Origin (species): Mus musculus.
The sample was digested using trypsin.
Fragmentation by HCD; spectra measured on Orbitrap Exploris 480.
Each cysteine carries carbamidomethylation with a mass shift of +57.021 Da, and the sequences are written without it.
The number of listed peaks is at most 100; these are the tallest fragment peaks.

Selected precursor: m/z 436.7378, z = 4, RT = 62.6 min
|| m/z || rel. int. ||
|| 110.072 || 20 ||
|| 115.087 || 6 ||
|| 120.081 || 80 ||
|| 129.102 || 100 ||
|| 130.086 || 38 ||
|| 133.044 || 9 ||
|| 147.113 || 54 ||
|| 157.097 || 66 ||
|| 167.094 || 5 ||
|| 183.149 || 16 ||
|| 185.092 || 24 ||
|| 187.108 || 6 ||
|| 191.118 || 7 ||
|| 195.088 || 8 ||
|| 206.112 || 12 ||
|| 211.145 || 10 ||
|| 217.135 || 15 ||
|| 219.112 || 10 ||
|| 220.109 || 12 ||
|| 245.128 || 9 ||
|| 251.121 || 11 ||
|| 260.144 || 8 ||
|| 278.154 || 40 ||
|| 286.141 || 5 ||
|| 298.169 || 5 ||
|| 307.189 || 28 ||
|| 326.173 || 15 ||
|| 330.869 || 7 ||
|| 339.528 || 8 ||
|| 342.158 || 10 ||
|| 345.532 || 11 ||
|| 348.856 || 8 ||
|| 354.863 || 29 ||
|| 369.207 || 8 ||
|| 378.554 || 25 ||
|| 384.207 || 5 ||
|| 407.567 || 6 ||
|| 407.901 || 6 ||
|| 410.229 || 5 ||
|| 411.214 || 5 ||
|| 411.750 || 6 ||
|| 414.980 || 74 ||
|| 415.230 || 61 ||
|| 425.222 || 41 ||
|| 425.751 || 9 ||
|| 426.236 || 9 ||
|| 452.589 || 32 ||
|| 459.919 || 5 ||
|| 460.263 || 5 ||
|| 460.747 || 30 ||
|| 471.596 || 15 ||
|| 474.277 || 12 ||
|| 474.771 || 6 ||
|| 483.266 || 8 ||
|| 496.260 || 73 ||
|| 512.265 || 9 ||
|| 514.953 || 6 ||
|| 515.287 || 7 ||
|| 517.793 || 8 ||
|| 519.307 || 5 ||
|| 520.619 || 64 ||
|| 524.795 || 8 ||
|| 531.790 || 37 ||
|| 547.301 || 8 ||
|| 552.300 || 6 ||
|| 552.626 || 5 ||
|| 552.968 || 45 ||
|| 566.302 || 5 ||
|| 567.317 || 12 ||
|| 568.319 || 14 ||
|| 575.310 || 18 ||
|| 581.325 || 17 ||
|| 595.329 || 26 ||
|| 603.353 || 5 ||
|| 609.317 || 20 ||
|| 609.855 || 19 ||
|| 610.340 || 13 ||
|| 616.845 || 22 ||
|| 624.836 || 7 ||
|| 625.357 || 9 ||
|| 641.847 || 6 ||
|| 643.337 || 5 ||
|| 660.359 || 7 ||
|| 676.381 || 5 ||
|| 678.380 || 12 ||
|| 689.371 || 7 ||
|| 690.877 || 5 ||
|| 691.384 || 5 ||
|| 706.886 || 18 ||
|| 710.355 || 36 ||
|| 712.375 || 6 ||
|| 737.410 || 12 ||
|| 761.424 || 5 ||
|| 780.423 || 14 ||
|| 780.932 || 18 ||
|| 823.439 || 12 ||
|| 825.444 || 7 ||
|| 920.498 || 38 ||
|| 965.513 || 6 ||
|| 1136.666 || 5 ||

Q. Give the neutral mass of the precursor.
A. From (m/z − 1.00728) × 4 we get 1742.922 Da.

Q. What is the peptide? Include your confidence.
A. SPFGHGLKPLDVAFMK
How sure: very high, 99%
Close rivals: nothing close

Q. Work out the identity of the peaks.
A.
y1	147.113
y2	278.154
y3	425.222
y4	496.260
y5	595.329
y5++	298.169
y6	710.355
y7	823.439
y8	920.498
y8++	460.747
y9++	524.795
y11++	609.855
y12++	678.380
y12+++	452.589
y13++	706.886
y13+++	471.596
y14++	780.423
y14+++	520.619
y15+++	552.968
y15++++	414.980
b2	185.092
b10++	517.793
b10+++	345.532
b11++	575.310
b12++	624.836
b13++	660.359
y1-H2O	129.102
y1-NH3	130.086
y2-H2O	260.144
b11-H2O++	566.302
a2	157.097
int. GH-CO	167.094
int. PL-CO	183.149
int. AF-CO	191.118
int. GH	195.088
int. PL	211.145
int. PF-CO	217.135
int. AF	219.112
int. PF	245.128
int. DVA	286.141
int. PLD	326.173
int. FGH	342.158
int. PFGHGL	609.317
imm. H	110.072
imm. F	120.081
y15++++ isotope	415.230
y14++ isotope	780.932